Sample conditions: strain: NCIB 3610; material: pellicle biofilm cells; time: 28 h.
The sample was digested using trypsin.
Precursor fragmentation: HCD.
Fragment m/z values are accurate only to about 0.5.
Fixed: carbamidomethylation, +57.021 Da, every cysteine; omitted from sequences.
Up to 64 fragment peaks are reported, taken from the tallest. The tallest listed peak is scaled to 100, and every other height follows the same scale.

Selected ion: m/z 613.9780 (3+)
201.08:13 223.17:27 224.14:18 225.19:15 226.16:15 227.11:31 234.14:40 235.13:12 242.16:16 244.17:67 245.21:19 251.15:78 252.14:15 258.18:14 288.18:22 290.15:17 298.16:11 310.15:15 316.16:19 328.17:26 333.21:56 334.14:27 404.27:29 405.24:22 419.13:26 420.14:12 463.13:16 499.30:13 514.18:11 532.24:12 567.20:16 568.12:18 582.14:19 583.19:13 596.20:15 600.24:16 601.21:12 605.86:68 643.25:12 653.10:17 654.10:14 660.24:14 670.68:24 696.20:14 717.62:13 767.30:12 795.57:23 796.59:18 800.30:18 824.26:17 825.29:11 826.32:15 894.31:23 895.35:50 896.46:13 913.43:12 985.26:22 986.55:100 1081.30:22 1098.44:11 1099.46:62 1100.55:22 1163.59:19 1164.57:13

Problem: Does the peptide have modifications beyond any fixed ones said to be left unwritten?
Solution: No modifications to list.

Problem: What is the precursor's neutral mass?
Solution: Taking the proton mass 1.00728 off the m/z and then multiplying by 3 gives 1838.912 Da.

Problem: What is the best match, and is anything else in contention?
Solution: IHPETVSYIEAHGTGTK
Chance of being right: 0.99

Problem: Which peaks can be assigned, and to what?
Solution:
223.17 a2+
251.15 b2+
288.18 y3-NH3+
463.13 y5+
600.24 y6+
795.57 y15++
800.30 y8+
913.43 y9+
1163.59 y11+
1164.57 y11+ isotope

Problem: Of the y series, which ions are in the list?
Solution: y5, y6, y8, y9, y11 and y15.

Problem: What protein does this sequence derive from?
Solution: Polyketide synthase PksN (pksN, O31782), residues 1386 to 1402.

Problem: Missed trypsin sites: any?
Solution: None were missed.

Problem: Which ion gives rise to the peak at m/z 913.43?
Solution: At m/z 913.43: y9+, corresponding to the last 9 residues (IEAHGTGTK), charge 1+.